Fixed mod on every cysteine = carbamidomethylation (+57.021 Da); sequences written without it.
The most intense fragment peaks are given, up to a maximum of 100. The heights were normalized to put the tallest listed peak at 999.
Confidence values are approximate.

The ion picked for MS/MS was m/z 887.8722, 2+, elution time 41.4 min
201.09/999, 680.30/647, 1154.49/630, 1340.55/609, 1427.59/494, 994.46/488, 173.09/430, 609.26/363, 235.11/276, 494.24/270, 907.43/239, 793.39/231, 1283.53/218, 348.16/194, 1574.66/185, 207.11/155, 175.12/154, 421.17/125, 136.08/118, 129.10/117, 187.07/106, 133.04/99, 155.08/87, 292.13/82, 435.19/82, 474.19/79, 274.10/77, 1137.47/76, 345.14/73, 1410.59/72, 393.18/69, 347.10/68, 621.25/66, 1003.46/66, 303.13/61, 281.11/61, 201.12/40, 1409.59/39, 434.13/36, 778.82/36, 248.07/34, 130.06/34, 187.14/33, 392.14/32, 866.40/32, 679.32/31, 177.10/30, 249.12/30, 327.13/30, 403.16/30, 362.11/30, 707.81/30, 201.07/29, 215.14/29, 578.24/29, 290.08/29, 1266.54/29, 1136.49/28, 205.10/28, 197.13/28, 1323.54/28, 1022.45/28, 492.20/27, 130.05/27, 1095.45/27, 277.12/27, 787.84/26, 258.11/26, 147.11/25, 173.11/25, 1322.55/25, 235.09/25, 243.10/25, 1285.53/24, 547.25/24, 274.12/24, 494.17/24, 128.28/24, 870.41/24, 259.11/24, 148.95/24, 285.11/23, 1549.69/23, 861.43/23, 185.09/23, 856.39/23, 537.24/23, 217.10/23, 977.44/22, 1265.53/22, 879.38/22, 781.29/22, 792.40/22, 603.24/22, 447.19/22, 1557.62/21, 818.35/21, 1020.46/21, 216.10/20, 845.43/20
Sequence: AEFSGECSNLADRGFD
Assignment confidence: 99%
Modified residues: only the fixed ones
Formula: C73H107N21O29S
Cleavages seen: 12 of 15
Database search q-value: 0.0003
Protein's organism: Homo sapiens
Termini: one end was not made by the enzyme
Order taken from the database: A1-E2, R13-G14, F15-D16
Peak annotations: 281.11 (y2), 494.24 (y4), 609.26 (y5), 680.30 (y6), 793.39 (y7), 907.43 (y8), 994.46 (y9), 1154.49 (y10), 1283.53 (y11), 1340.55 (y12), 1427.59 (y13), 1574.66 (y14), 201.09 (b2), 348.16 (b3), 435.19 (b4), 492.20 (b5), 621.25 (b6), 781.29 (b7), 1095.45 (b10), 977.44 (y9-NH3), 1136.49 (y10-H2O), 1137.47 (y10-NH3), 1265.53 (y11-H2O), 1322.55 (y12-H2O), 1323.54 (y12-NH3), 1409.59 (y13-H2O), 1557.62 (y14-NH3), 778.82 (y14-H2O++), 603.24 (b6-H2O), 173.09 (a2), 177.10 (internal GF-CO), 187.07 (internal GE), 205.10 (internal GF), 207.11 (internal FS-CO), 217.10 (internal FS-H2O), 235.11 (internal FS), 248.07 (internal CS), 249.12 (internal EF-CO), 259.11 (internal EF-H2O), 274.10 (internal SGE), 277.12 (internal EF), 290.08 (internal EC), 292.13 (internal FSG), 347.10 (internal GEC), 362.11 (internal CSN), 421.17 (internal EFSG), 434.13 (internal SGEC), 133.04 (immonium C(cam)), 1266.54 (y11-H2O isotope)

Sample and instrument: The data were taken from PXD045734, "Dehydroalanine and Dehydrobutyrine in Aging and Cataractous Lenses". The sample was sourced from Homo sapiens. Digestion enzyme: trypsin. Instrument used: Q Exactive. Fragmentation used: HCD.